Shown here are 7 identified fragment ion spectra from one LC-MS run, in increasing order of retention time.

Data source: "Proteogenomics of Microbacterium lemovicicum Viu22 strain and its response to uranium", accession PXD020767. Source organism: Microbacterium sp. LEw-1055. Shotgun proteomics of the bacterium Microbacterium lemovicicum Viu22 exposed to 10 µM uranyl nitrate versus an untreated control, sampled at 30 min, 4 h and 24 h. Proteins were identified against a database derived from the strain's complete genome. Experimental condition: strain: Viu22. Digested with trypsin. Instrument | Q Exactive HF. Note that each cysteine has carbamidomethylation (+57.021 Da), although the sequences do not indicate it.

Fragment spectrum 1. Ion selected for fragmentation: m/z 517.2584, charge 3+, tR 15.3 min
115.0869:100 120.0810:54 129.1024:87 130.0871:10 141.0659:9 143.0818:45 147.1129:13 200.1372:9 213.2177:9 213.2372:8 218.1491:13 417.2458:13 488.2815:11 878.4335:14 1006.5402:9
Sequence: AADNTAKGGEFAAQAK
Match confidence: very likely, 90%
Monoisotopic mass: 1548.7532 Da
Explained intensity: 91%
Backbone bonds with an ion: 7 of 15
Neutral mass: 1548.753 Da
Peak annotations:
m/z 115.0869: a2
m/z 120.0810: immonium F
m/z 129.1024: y1-H2O
m/z 130.0871: y1-NH3
m/z 143.0818: b2
m/z 147.1129: y1
m/z 218.1491: y2
m/z 417.2458: y4
m/z 488.2815: y5
m/z 878.4335: y9
m/z 1006.5402: y10

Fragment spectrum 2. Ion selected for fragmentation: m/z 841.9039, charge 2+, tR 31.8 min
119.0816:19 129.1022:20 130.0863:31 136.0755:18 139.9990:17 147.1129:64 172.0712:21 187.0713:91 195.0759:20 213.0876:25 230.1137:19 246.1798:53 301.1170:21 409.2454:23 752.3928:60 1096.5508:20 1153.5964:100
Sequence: GGGETQGGSSISQQYVK
Match confidence: near certain, 99%
Monoisotopic mass: 1681.7907 Da
Explained intensity: 87%
Backbone bonds with an ion: 8 of 16
Neutral mass: 1681.793 Da
Peak annotations:
m/z 129.1022: y1-H2O
m/z 130.0863: y1-NH3
m/z 136.0755: immonium Y
m/z 147.1129: y1
m/z 172.0712: b3
m/z 187.0713: GE internal
m/z 230.1137: TQ internal
m/z 246.1798: y2
m/z 301.1170: b4
m/z 409.2454: y3
m/z 752.3928: y6
m/z 1096.5508: y10
m/z 1153.5964: y11

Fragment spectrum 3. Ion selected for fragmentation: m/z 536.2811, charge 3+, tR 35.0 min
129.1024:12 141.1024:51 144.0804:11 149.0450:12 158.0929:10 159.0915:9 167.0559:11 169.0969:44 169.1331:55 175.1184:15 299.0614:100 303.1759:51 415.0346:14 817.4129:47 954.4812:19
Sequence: APVGGSLAHGGVSVDGAR
Match confidence: very likely, 90%
Monoisotopic mass: 1605.8223 Da
Explained intensity: 51%
Backbone bonds with an ion: 5 of 17
Neutral mass: 1605.821 Da
Peak annotations:
m/z 141.1024: a2
m/z 158.0929: y1-NH3
m/z 169.0969: b2
m/z 175.1184: y1
m/z 303.1759: y3
m/z 817.4129: y9
m/z 954.4812: y10

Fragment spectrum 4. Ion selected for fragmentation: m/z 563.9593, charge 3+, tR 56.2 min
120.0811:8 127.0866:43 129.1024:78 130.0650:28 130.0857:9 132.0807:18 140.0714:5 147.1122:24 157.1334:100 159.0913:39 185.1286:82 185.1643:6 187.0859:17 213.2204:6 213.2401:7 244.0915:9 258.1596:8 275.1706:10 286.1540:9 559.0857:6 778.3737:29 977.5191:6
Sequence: ALVWAGDAKGDVTMGAK
Match confidence: very likely, 90%
Monoisotopic mass: 1688.8556 Da
Explained intensity: 73%
Backbone bonds with an ion: 4 of 16
Neutral mass: 1688.856 Da
Peak annotations:
m/z 129.1024: y1-H2O
m/z 130.0857: y1-NH3
m/z 147.1122: y1
m/z 157.1334: a2
m/z 159.0913: immonium W
m/z 185.1286: b2
m/z 244.0915: AGD internal
m/z 258.1596: VW-CO internal
m/z 275.1706: y3
m/z 286.1540: VW internal
m/z 778.3737: y8

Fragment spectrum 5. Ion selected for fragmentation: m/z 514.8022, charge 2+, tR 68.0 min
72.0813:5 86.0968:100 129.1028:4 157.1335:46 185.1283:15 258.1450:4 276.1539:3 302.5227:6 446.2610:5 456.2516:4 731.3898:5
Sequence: ALIGDLGIEK
Match confidence: very likely, 90%
Monoisotopic mass: 1027.5914 Da
Explained intensity: 93%
Backbone bonds with an ion: 4 of 9
Neutral mass: 1027.590 Da
Peak annotations:
m/z 86.0968: immonium L/I
m/z 129.1028: y1-H2O
m/z 157.1335: a2
m/z 185.1283: b2
m/z 258.1450: y2-H2O
m/z 276.1539: y2
m/z 446.2610: y4
m/z 731.3898: y7

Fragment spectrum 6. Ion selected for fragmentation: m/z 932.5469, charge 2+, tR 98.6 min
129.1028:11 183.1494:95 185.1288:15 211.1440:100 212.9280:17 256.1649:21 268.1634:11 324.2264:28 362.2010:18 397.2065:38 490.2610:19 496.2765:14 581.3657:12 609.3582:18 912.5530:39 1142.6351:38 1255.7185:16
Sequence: LPIGEVITEPLLVQGASK
Match confidence: very likely, 90%
Monoisotopic mass: 1863.0717 Da
Explained intensity: 90%
Backbone bonds with an ion: 7 of 17
Neutral mass: 1863.079 Da
Peak annotations:
m/z 129.1028: y1-H2O
m/z 183.1494: a2
m/z 211.1440: b2
m/z 268.1634: PIG internal
m/z 324.2264: b3
m/z 362.2010: y4
m/z 397.2065: PIGE internal
m/z 490.2610: y5
m/z 496.2765: PIGEV internal
m/z 581.3657: a6
m/z 609.3582: b6
m/z 912.5530: y9
m/z 1142.6351: y11
m/z 1255.7185: y12

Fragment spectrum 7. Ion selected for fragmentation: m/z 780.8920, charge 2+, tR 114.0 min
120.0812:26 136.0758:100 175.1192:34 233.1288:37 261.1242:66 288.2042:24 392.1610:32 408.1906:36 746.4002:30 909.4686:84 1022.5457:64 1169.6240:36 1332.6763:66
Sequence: MPYFLYSLEELR
Match confidence: near certain, 99%
Monoisotopic mass: 1559.7694 Da
Explained intensity: 100%
Backbone bonds with an ion: 7 of 11
Neutral mass: 1559.769 Da
Peak annotations:
m/z 120.0812: immonium F
m/z 136.0758: immonium Y
m/z 175.1192: y1
m/z 233.1288: PY-CO internal
m/z 261.1242: PY internal
m/z 288.2042: y2
m/z 392.1610: b3
m/z 408.1906: PYF internal
m/z 746.4002: y6
m/z 909.4686: y7
m/z 1022.5457: y8
m/z 1169.6240: y9
m/z 1332.6763: y10